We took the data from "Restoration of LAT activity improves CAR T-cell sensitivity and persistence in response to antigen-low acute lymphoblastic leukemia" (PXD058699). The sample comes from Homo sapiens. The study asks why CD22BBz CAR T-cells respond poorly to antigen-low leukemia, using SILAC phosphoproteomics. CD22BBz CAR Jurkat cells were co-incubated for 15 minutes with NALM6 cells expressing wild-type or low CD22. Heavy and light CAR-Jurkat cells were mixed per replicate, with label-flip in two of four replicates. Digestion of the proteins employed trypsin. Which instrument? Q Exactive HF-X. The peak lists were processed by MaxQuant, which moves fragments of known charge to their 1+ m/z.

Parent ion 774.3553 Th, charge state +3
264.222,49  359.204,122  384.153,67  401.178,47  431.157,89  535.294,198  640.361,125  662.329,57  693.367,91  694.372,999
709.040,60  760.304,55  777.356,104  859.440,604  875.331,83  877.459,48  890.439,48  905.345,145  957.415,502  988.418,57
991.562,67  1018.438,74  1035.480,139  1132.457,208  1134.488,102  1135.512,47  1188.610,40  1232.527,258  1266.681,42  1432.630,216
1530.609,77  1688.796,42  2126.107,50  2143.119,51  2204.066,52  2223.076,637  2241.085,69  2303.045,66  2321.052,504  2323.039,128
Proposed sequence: SR(+6)SGS(ph)SQELDVK(+4)PS(ph)ASPQER(+6), probability 0.15; alternatively SR(+6)S(ph)GSSQELDVK(+4)PS(ph)ASPQER(+6), probability 0.15; alternatively S(ph)R(+6)SGSSQELDVK(+4)PS(ph)ASPQER(+6), probability 0.15; alternatively SR(+6)SGSS(ph)QELDVK(+4)PS(ph)ASPQER(+6), probability 0.15
Precursor neutral mass: 2320.044 Da
Identified fragments for the leading candidate: 535.294 is y4, 693.367 is y6, 859.440 is y8-H3PO4, 905.345 is b8, 957.415 is y8, 991.562 is y9-H3PO4, 1018.438 is b9, 1035.480 is b10-H3PO4, 1188.610 is y10, 1232.527 is b11, 1266.681 is b12-H3PO4, 1688.796 is b16-H3PO4, 2321.052 is p